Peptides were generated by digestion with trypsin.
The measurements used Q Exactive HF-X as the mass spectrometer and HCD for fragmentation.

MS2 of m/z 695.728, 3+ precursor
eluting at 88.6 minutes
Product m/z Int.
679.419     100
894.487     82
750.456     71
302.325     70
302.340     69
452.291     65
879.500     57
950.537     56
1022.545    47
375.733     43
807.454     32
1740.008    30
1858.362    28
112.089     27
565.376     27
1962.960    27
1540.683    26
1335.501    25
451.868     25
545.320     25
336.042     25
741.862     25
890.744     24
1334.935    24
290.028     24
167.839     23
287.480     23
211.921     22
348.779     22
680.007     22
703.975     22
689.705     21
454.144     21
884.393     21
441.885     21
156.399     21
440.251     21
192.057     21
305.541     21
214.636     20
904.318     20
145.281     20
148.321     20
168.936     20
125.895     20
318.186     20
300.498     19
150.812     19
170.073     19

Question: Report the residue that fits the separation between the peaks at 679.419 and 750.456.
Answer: The gap amounts to 71.037; the matching residue is alanine (A) at residue mass 71.037.

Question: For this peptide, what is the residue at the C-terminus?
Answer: Residue: arginine (R).

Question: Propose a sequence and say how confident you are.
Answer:
* (tmtpro)-FLNAEALQSYVAWLR, confident

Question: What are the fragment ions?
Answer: 112.089 is Imm-R-17; 452.291 is b1; 545.320 is y4; 565.376 is b2; 679.419 is b3; 689.705 is precursor-18^3+; 750.456 is b4; 807.454 is y6; 879.500 is b5; 894.487 is y7; 950.537 is b6; 1022.545 is y8